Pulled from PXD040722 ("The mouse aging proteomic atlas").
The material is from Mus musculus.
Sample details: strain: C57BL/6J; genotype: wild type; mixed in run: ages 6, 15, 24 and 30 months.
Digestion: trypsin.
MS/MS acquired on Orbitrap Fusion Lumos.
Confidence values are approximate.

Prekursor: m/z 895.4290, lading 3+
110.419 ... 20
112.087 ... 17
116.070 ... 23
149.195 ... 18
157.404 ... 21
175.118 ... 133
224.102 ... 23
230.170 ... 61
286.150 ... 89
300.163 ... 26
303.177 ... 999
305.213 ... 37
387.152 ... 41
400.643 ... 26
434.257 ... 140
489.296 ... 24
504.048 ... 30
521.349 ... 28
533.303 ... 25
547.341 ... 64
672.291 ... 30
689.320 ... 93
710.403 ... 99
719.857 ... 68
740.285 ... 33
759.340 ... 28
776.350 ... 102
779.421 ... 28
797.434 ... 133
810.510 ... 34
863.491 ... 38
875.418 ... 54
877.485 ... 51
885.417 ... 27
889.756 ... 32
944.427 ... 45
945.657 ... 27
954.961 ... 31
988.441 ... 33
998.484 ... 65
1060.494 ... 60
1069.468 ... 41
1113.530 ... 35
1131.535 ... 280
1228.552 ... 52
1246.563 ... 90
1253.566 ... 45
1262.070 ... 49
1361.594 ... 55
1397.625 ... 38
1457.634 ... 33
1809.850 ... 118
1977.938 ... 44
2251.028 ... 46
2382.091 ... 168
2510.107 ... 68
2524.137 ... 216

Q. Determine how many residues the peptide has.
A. The peptide is 22 residues long.

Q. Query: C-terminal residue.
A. R = arginine.

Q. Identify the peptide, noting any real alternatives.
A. (+304.21)-ELYSPSGERDDAGQVSPSSDQR (0.99)

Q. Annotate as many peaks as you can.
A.
y2: 303.177
y11: 1131.535
b20: 2382.091
b1: 434.257
y1: 175.118
b4: 797.434
b14: 1809.850
y7: 776.350
b3: 710.403
y6: 689.320
y12: 1246.563
y2-NH3: 286.150
b10(2+): 719.857
b16(2+): 998.484
b2: 547.341
y10: 1060.494
y13: 1361.594
y8: 875.418
y12-H2O: 1228.552
y21: 2251.028
y18(2+): 944.427
b16-H2O: 1977.938
internal PSSD: 387.152
y20(2+): 1069.468
whole tag: 305.213
y11-H2O: 1113.530
precursor-NH3(3+): 889.756
b15(2+): 954.961
y6-NH3: 672.291
b4-H2O: 779.421
imm R-NH3: 112.087

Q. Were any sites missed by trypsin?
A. Yes: after R9 (1 in all).

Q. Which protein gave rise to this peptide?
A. Synemin (Synm, Q70IV5), residues 1072 to 1093.

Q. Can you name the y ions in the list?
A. y1, y2, y6, y7, y8, y10, y11, y12, y13, y18, y20 and y21.